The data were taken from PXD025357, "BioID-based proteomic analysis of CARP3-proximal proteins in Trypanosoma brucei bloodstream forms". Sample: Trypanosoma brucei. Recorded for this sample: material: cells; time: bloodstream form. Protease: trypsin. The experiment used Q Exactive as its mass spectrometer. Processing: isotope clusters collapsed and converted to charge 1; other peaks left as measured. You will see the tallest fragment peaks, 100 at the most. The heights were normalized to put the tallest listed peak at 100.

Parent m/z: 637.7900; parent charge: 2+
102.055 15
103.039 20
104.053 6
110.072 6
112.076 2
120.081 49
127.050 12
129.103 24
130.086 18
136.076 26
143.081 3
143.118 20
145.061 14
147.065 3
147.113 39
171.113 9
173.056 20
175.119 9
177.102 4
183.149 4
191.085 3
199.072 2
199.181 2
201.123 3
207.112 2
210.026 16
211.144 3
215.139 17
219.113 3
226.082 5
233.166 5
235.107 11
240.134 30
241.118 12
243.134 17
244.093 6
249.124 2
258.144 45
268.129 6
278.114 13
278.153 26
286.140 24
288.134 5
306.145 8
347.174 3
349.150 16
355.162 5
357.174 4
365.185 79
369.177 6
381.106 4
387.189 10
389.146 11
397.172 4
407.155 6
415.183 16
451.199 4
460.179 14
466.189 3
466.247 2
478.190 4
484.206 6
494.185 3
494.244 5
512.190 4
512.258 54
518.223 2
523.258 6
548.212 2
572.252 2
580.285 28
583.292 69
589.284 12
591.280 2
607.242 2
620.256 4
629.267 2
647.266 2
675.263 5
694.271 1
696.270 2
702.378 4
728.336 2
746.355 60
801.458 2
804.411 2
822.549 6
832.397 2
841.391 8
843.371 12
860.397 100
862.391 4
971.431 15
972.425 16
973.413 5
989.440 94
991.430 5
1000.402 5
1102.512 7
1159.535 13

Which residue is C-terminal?
K (lysine).

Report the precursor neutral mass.
1273.565 Da, the result of (m/z minus 1.00728) times 2.

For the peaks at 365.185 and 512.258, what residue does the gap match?
The two peaks differ by 147.073; this matches phenylalanine (F), residue mass 147.068.

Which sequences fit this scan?
N(+0.98)GLENYAFSMK
P(correct): 99%
Alternative assignments: none

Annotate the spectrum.
147.113 = y1, 278.153 = y2, 365.185 = y3, 512.258 = y4, 583.292 = y5, 746.355 = y6, 860.397 = y7, 989.440 = y8, 1159.535 = y10, 173.056 = b2, 286.140 = b3, 415.183 = b4, 129.103 = y1-H2O, 130.086 = y1-NH3, 347.174 = y3-H2O, 494.244 = y4-H2O, 843.371 = y7-NH3, 971.431 = y8-H2O, 268.129 = b3-H2O, 397.172 = b4-H2O, 675.263 = b6-NH3, 145.061 = a2, 258.144 = a3, 387.189 = a4, 143.118 = int(GL-CO), 171.113 = int(GL), 207.112 = int(YA-CO), 215.139 = int(LE-CO), 219.113 = int(AF), 226.082 = int(EN-H2O), 235.107 = int(YA), 243.134 = int(LE), 244.093 = int(EN), 278.114 = int(NY), 288.134 = int(AFS-H2O), 306.145 = int(AFS), 349.150 = int(NYA), 357.174 = int(LEN), 389.146 = int(ENY-H2O), 407.155 = int(ENY), 478.190 = int(ENYA), 102.055 = immonium E, 104.053 = immonium M, 120.081 = immonium F, 136.076 = immonium Y